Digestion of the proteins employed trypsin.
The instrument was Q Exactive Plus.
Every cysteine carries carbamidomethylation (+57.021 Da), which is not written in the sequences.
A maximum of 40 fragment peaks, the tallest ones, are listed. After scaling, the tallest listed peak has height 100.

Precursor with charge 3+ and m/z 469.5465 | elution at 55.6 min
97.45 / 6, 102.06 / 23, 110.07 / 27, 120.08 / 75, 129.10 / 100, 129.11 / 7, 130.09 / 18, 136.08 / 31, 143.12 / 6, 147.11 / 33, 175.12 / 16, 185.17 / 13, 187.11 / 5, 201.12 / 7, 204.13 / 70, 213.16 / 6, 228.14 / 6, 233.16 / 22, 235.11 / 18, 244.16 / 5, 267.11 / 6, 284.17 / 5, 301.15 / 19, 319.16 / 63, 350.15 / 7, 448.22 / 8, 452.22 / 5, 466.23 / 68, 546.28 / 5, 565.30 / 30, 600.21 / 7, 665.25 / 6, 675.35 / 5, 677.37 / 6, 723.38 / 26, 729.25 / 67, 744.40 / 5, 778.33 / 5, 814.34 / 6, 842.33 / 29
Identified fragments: y1 +K 147.11; y2 +G 204.13; y3 +D 319.16; y4 +F 466.23; y5 +V 565.30; b5 600.21; b6 +E 729.25; b7 +I 842.33; y1-H2O 129.10; y1-NH3 130.09; y2-NH3 187.11; y3-H2O 301.15; y4-H2O 448.22; b3-CH4SO 350.15; b6-CH4SO 665.25; b7-CH4SO 778.33; int. IV-CO 185.17; int. IV 213.16; int. EH 267.11; imm E 102.06; imm H 110.07; imm F 120.08
Best hit: M[+15.9949]EHEGEIVFDGK
Reliability: very high, 99%
Modified residues: oxidation on M1 | Chemical formula: C60H91N15O22S | Precursor error: -0.5 ppm | Cleavages seen: 7 of 11 | Order not fixed by the main ion series: M1-G5